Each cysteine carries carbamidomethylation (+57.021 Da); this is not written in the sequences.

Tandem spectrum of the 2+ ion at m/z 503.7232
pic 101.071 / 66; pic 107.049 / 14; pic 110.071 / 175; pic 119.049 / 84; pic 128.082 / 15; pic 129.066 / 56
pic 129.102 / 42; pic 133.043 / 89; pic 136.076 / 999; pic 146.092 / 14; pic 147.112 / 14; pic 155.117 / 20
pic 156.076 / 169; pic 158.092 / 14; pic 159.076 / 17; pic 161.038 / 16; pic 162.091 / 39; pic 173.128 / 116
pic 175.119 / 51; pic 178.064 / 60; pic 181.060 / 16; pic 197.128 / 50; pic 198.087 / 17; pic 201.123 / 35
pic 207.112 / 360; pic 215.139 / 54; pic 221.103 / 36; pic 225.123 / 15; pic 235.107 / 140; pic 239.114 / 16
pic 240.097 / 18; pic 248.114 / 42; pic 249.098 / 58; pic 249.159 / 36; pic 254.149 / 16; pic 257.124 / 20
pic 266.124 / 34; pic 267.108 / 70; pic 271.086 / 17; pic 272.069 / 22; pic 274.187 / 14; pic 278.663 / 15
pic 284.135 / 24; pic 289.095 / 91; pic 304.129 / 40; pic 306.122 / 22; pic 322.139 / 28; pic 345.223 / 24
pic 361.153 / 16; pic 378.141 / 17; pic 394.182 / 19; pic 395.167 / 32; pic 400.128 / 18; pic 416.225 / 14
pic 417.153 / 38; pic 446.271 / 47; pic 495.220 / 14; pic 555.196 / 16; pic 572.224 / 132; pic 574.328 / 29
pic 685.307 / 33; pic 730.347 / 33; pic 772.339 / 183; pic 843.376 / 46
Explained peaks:
imm. Y 136.076
a2 207.112
y6 772.339
imm. H 110.071
y1 156.076
b2 235.107
y4 572.224
int SI-CO 173.128
int CQ 289.095
imm. C(cam) 133.043
y2-NH3 267.108
imm. Q 101.071
y7 843.376
b3-H2O 304.129
int CQQ 417.153
int SI 201.123
y2-H2O 266.124
y5 685.307
y3-NH3 395.167
b3 322.139
y2 284.135
int QQ 257.124
y3-H2O 394.182
int AS 159.076
int SIC 361.153
y4-NH3 555.196
Proposed peptides:
1) YASICQQH	0.99
Modifications: only the fixed ones
Chemical formula: C42H63N13O14S
Matched intensity: 73%
Bonds covered: 6 of 7
From protein: Fructose-bisphosphate aldolase (bma-aldo-1, A0A0H5S7G0)
Residues: 174-181
Species: Brugia malayi
Measured neutral mass: 1005.432 Da
Peptide ends: one end was not made by the enzyme

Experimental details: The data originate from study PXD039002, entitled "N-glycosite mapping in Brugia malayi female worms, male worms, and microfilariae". organism=Brugia malayi. Conditions of this sample: material: microfilariae; time: microfilariae; treatment: PNGase F deglycosylation in 18O water; extract: total tryptic peptides (no enrichment). The digestion used trypsin. The spectra come from Q Exactive, and fragmentation was by HCD.